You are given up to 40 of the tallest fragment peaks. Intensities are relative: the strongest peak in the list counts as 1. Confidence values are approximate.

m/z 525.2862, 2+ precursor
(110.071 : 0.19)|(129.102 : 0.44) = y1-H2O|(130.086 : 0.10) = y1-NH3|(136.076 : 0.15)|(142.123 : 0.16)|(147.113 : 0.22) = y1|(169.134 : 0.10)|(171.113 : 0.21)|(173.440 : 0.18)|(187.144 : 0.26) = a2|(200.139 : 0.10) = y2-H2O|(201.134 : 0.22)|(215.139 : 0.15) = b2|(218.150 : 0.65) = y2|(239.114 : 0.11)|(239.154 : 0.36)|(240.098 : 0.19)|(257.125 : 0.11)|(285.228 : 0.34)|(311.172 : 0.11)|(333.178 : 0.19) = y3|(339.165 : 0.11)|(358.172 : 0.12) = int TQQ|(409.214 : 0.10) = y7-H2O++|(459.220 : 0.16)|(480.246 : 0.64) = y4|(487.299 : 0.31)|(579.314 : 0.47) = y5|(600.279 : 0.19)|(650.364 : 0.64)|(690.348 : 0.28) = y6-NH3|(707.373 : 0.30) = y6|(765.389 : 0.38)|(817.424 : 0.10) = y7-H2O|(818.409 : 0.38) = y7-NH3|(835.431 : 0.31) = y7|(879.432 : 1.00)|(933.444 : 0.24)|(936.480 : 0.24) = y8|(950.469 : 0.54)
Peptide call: LTQQVFDAK
Match confidence: high, 99%
Modified residues: none
Chemical formula: C47H76N12O15
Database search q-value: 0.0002
Protein match: Tubulin beta chain (TUBB, P07437)
Neutral mass: 1048.558 Da
Order not shown by the fragments: none
Probable co-eluting peptide: VANDYARQL (2+, m/z 525.27): b2 171.113, y4 487.299, y5 650.364, y6 765.389, y7 879.432, y8 950.469

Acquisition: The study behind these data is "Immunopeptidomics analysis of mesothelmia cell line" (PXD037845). The sample material stems from Homo sapiens. No enzymatic digestion preceded the measurement of these peptides. Measured on Orbitrap Fusion.